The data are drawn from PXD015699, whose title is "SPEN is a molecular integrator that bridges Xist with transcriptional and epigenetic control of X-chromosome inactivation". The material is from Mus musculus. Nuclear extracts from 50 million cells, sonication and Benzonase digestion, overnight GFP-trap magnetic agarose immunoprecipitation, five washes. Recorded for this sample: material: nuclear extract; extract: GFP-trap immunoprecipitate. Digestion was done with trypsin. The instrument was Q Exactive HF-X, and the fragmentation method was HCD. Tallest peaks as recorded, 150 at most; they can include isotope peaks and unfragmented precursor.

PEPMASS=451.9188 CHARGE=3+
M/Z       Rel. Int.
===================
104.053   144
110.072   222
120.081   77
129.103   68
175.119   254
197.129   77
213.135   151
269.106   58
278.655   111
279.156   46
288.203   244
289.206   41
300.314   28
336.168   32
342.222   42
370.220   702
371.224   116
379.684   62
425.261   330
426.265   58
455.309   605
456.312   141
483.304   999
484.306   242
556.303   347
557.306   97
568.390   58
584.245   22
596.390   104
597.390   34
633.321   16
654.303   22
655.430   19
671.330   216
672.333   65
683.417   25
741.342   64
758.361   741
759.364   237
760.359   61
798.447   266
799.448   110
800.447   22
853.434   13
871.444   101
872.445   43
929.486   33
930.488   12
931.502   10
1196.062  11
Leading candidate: RVNILSDMHLR
Conf.: 99%
Modified residues: none
Precursor error: -0.1 ppm
Share of listed intensity explained: 95%
Bonds covered: 8 of 10
Source protein: RNA-binding protein FXR1 (Fxr1, Q61584)
Measured neutral mass: 1352.735 Da
Order not shown by the fragments: R1-N3
Annotated peaks:
175.119  y1
288.203  y2
425.261  y3
213.135  y3 2+
556.303  y4
278.655  y4 2+
671.330  y5
336.168  y5 2+
758.361  y6
379.684  y6 2+
871.444  y7
370.220  b3
483.304  b4
596.390  b5
683.417  b6
798.447  b7
929.486  b8
654.303  y5-NH3
853.434  y7-H2O
120.081  b2-NH3 2+
342.222  a3
455.309  a4
568.390  a5
269.106  int(MH)
104.053  M immonium
110.072  H immonium
279.156  y4 2+ isotope
289.206  y2 isotope
371.224  b3 isotope
426.265  y3 isotope
456.312  a4 isotope
484.306  b4 isotope
557.306  y4 isotope
597.390  b5 isotope
672.333  y5 isotope
759.364  y6 isotope
799.448  b7 isotope
800.447  b7 2nd isotope
872.445  y7 isotope
930.488  b8 isotope